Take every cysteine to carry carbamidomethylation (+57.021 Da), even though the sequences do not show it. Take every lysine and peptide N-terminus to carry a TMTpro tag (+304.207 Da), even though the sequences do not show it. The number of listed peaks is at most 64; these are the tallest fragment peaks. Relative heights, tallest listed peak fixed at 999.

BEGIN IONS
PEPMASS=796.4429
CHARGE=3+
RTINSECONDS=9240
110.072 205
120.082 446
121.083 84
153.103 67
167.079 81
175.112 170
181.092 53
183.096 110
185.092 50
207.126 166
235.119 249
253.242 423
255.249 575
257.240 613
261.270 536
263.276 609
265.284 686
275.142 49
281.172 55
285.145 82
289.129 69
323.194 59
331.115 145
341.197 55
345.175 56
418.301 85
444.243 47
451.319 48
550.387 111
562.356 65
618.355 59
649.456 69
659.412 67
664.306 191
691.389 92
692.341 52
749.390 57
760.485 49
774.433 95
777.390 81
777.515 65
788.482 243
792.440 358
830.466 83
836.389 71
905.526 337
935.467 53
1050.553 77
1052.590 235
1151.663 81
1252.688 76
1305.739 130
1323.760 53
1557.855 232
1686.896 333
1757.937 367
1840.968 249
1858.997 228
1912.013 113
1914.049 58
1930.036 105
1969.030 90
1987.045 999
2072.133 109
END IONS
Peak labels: 110.072 [immonium H]; 120.082 [immonium F]; 207.126 [int(PH-CO)]; 235.119 [int(PH)]; 418.301 [b1]; 562.356 [b3]; 691.389 [b4]; 774.433 [b5-H2O]; 792.440 [b5]; 830.466 [y9]; 905.526 [b6]; 1050.553 [b18++]; 1052.590 [b7]; 1151.663 [b8]; 1252.688 [b9]; 1305.739 [b10-H2O]; 1323.760 [b10]; 1557.855 [b12]; 1686.896 [b13]; 1757.937 [b14]; 1840.968 [b15-H2O]; 1858.997 [b15]; 1912.013 [b16-H2O]; 1930.036 [b16]; 1969.030 [b17-H2O]; 1987.045 [b17]
ID: ISGETIFVTAPHEATAGIIGV - 99%
Modified residues: only the fixed ones | Formula: C102[13C]7H176N24[15N]2O33 | Calculated monoisotopic mass: 2386.3069 Da | Bond coverage: 16 of 20 | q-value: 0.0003 | Measured neutral mass: 2386.307 Da | Residues the ladder does not order: S2-G3, P11-H12, I19-V21

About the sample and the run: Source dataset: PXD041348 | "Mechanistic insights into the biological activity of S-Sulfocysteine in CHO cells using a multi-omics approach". Species: Cricetulus griseus. Sample conditions: run type: fraction series; strain: CHO-K1 GS; material: cells; extract: tryptic peptides, high pH reversed-phase fraction; fraction: fraction 3. Enzyme: trypsin. Measured on timsTOF Pro.